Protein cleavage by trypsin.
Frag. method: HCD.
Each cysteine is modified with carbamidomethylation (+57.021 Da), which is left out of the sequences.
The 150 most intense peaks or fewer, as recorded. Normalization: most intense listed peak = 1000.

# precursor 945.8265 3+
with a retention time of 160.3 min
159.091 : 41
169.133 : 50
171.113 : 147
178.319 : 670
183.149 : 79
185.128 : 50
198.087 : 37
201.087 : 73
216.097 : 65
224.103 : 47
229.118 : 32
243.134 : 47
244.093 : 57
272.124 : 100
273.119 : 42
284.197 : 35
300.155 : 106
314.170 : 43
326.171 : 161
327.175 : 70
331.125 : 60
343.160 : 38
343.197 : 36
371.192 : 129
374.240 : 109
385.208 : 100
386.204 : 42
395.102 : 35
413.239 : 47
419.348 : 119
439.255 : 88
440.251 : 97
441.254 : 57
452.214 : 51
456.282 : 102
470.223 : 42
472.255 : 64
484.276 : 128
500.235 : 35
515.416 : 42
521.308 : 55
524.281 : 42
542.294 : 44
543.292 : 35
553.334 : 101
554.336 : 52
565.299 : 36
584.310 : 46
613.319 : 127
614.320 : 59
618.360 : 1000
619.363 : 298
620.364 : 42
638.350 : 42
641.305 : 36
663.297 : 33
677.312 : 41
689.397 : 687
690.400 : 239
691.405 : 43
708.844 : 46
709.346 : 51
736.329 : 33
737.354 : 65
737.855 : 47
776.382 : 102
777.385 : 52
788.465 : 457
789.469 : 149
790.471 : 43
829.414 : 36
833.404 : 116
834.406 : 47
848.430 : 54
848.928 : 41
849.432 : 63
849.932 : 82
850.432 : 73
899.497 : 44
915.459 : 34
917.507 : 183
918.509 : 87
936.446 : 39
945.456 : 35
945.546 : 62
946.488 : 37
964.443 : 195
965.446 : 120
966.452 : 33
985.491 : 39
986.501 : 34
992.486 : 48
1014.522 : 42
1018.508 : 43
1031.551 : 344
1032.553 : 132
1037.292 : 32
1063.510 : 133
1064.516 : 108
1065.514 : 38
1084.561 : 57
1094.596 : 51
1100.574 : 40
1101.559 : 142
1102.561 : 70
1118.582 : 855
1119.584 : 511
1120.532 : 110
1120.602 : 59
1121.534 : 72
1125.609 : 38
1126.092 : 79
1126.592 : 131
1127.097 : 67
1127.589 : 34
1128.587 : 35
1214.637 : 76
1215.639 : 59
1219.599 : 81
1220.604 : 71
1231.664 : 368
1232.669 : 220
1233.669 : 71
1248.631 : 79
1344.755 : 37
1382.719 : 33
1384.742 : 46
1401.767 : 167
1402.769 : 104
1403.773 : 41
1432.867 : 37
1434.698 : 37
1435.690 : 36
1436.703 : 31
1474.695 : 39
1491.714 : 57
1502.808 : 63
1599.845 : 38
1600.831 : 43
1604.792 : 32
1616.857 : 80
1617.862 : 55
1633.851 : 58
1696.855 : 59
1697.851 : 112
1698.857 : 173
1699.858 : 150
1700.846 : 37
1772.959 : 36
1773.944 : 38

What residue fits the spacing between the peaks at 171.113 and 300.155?
The interval measures 129.042 and matches glutamate (E), residue mass 129.043.

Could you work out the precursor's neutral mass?
Mass (neutral) 2834.458 Da, computed as (m/z − 1.00728) × 3.

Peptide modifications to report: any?
No modification to report.

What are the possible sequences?
#1 VAEALEYGMVGVNTGLISNEVAPFGGIK, probability 0.99

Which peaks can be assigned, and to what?
618.36: y6+; 1118.58: y11+; 689.40: y7+; 1119.58: y11+ 13C; 788.47: y8+; 1231.66: y12+; 1031.55: y10+; 619.36: y6+ 13C; 690.40: y7+ 13C; 1232.67: y12+ 13C; 964.44: b9+; 917.51: y9+; 1401.77: y14+; 789.47: y8+ 13C; 171.11: b2+; 1101.56: y11-NH3+; 1063.51: b10+; 1032.55: y10+ 13C; 371.19: b4+; 484.28: b5+; 613.32: b6+; 965.45: b9+ 13C; 833.40: b8+; 1120.53: b11+; 374.24: y4+; 1064.52: b10+ 13C; 300.16: b3+; 1402.77: y14+ 13C; 456.28: a5+; 776.38: b7+; 385.21: AEAL internal; 272.12: AEA internal; 918.51: y9+ 13C; 1219.60: b12+; 1616.86: y16+; 1214.64: y12-NH3+; 201.09: AE internal; 1121.53: b11+ 13C; 1233.67: y12+ 13C2; 1220.60: b12+ 13C; 1102.56: y11-NH3+ 13C; 216.10: NT internal; 472.26: PFGGI internal; 1502.81: y15+; 331.13: SNE internal; 1215.64: y12-NH3+ 13C; 614.32: b6+ 13C; 244.09: NE internal; 1491.71: b15+; 1617.86: y16+ 13C; 521.31: y5+; 777.39: b7+ 13C; 185.13: AL internal; 243.13: LE internal; 834.41: b8+ 13C; 1384.74: y14-NH3+; 899.50: y9-H2O+; 314.17: EAL internal; 790.47: y8+ 13C2; 691.41: y7+ 13C2; 273.12: NTG internal; 620.36: y6+ 13C2; 1014.52: y10-NH3+; 386.20: NTGL internal; 1403.77: y14+ 13C2; 1100.57: y11-H2O+; 1474.70: b15-NH3+; 936.45: a9+; 1065.51: b10+ 13C2; 1599.85: y16-NH3+; 343.16: NEV internal; 198.09: NT-H2O internal; 1344.76: y13+; 1434.70: b14+; 343.20: a4+; 1772.96: y18+; 1435.69: b14+ 13C; 284.20: GLI internal; 966.45: b9+ 13C2; 1604.79: b16+; 229.12: EV internal; 1436.70: b14+ 13C2

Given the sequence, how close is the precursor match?
The calculated m/z equals 945.8248; accordingly, the error equals +1.8 ppm.